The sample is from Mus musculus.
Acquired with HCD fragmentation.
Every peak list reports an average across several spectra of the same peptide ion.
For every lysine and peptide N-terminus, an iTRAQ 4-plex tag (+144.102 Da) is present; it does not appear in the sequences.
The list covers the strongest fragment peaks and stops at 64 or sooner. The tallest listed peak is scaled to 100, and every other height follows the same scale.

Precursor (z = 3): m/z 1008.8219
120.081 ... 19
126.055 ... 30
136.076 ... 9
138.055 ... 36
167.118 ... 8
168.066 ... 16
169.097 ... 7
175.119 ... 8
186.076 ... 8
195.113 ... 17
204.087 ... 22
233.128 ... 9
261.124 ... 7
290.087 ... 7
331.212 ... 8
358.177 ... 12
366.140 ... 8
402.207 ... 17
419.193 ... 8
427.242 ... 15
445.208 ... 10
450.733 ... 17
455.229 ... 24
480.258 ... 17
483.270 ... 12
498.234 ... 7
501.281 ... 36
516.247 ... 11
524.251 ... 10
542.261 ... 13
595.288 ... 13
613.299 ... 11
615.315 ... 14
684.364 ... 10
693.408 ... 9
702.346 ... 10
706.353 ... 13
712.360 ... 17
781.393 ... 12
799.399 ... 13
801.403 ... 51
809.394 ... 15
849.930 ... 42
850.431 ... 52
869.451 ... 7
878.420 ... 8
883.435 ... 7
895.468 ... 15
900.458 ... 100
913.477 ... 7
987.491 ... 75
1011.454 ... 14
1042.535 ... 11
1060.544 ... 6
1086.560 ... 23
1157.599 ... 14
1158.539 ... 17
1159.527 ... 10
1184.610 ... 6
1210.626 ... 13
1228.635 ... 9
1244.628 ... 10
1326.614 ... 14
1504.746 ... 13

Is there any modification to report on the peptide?
Yes, it is modified: phosphorylation on S4.

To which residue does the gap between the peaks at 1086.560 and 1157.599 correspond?
The residue mass of alanine (A) is 71.037, which matches the gap of 71.039.

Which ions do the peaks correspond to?
175.12 (y(1) +R), 480.26 (y(4) +AFS), 706.35 (y(6) +PE), 402.21 (y(7)(2+) +P), 900.46 (y(8) +P), 450.73 (y(8)(2+)), 987.49 (y(9) +S), 1086.56 (y(10) +V), 1157.60 (y(11) +A), 1244.63 (y(12) +S), 1504.75 (y(14) +PY), 801.40 (y(15)(2+) +P), 849.93 (y(16)(2+) +P), 331.21 (b(2) +SV), 809.39 (b(6)), 1011.45 (b(8) +SD), 1326.61 (b(11) +FPA), 883.44 (y(8)-17), 501.28 (b(4)-98), 878.42 (b(7)-18), 913.48 (b(8)-98), 1060.54 (b(9)-98), 1228.64 (b(11)-98), 781.39 (a(6)), 167.12 (int. PP-28), 169.10 (int. PA), 195.11 (int. PP), 233.13 (int. PY-28), 261.12 (int. PY), 358.18 (int. PPY), 419.19 (int. PYSA), 445.21 (int. PPYS), 455.23 (int. PPPY), 516.25 (int. PPYSA), 542.26 (int. PPPYS), 613.30 (int. PPPYSA), 615.32 (int. PPYSAV), 120.08 (immonium F), 136.08 (immonium Y), 850.43 (y(16)(2+) isotope)

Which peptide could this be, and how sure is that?
SVTS(+79.97)PISDFPAPPPYSAVSPPPEAFSR
Confidence in the match: probable, 85%
Alternative assignments: SVT(+79.97)SPISDFPAPPPYSAVSPPPEAFSR [unlikely, 10%]

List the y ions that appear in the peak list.
y1, y4, y6, y7, y8, y9, y10, y11, y12, y14, y15 and y16.

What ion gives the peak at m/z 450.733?
The annotation at m/z 450.733 is y(8)(2+), which stands for the last 8 residues (PPPEAFSR), charge 2+.

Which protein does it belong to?
Synaptopodin-2 (Synpo2, Q91YE8), residues 600 to 626.